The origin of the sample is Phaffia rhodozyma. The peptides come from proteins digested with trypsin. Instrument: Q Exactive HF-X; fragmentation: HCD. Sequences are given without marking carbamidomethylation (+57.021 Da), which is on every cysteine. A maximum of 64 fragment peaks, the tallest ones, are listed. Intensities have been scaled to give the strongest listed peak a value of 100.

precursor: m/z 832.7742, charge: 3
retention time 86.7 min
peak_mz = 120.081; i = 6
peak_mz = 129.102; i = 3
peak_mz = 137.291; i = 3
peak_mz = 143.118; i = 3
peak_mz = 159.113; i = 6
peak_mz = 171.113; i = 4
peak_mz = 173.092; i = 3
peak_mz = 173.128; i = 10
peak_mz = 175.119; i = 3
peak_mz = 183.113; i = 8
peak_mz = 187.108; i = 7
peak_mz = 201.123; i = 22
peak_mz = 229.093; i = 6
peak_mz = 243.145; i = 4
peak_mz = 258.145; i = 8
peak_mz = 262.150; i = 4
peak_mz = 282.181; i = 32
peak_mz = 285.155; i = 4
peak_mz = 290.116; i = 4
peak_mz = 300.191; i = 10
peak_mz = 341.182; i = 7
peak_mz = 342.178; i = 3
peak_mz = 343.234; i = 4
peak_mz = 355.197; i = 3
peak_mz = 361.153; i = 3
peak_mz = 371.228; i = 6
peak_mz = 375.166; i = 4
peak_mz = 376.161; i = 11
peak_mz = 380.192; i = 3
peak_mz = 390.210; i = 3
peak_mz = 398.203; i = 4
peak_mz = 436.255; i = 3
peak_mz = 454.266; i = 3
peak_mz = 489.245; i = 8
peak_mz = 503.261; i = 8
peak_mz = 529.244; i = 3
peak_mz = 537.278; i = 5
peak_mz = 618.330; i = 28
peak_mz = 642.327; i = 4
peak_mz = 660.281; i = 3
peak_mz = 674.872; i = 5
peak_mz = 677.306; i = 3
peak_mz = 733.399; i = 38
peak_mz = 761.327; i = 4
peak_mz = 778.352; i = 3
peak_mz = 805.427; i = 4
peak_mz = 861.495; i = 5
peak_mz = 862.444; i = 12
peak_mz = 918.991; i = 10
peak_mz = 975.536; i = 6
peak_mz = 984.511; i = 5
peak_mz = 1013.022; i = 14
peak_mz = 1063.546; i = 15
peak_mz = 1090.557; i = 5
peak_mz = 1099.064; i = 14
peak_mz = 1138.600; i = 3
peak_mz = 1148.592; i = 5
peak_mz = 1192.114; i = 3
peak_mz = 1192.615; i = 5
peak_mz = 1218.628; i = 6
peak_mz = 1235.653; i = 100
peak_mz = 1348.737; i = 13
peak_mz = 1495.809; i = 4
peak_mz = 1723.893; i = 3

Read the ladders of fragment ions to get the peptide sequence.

Precursor m/z 832.7742, charge 3+, neutral mass 2495.301 Da.

Stepping through the y ions from the C-terminus, beginning from water plus a proton (19.018):
y1 175.119: +156.101 = R
y2 262.150: +87.031 = S
y3 390.210: +128.060 = Q
y4 537.278: +147.068 = F
y6 733.399: +196.121 = a gap that fits P + V (order open)
y7 861.495: +128.096 = K
y8 975.536: +114.041 = N
y9 1138.600: +163.064 = Y
y10 1235.653: +97.053 = P
y11 1348.737: +113.084 = L/I
y12 1495.809: +147.072 = F
y14 1723.893: +228.084 = a gap that fits M + P, or N + N (order open)
Intact peptide (MH+) less the final y ion: 772.42 = an unassigned stretch

Reading from the N-terminal end, the b series starts at a proton (1.007):
b2 201.123: +200.116 = a gap that fits L/I + S, or T + V (order open)
b3 300.191: +99.068 = V
b4 371.228: +71.037 = A

Across the two ladders, b 371.228 to the complement of y 1723.893: 402.19 = an unassigned stretch

The steps fix <gap 200.116>VA<gap 402.19><gap 228.084>FLPYNK<gap 196.121>FQSR, where a mass stands for residues that they leave open. Read L as L or I.

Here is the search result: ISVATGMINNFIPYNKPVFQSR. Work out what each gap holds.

200.116 = IS (calculated 200.116)
402.19 = TGMI (calculated 402.194)
228.084 = NN (calculated 228.086)
196.121 = PV (calculated 196.121)
Its calculated mass is 2495.300 Da, and the precursor gives 2495.301.

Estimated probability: 0.99
Labelled peaks: 120.08: immonium F, 143.12: int VA-CO, 159.11: int SV-CO, 171.11: int VA, 173.09: int AT, 173.13: a2, 175.12: y1, 183.11: b2-H2O, 187.11: int SV, 201.12: b2, 229.09: int NN, 243.15: int NK, 258.15: int SVA, 262.15: y2, 282.18: b3-H2O, 290.12: int TGM, 300.19: b3, 342.18: int INN, 343.23: a4, 361.15: int ATGM, 371.23: b4, 375.17: int PYN, 376.16: int NNF, 390.21: y3, 454.27: b5-H2O, 489.25: int INNF, 503.26: int PYNK, 537.28: y4, 618.33: y10^2, 642.33: b7-H2O, 674.87: y11^2, 733.40: y6, 805.43: y13^2, 861.50: y7, 862.44: y14^2, 918.99: y15^2, 975.54: y8, 984.51: y16^2, 1013.02: y17^2, 1063.55: y18^2, 1090.56: y19-NH3^2, 1099.06: y19^2, 1138.60: y9, 1192.11: y21^2, 1192.62: y21^2 iso1, 1218.63: y10-NH3, 1235.65: y10, 1348.74: y11, 1495.81: y12, 1723.89: y14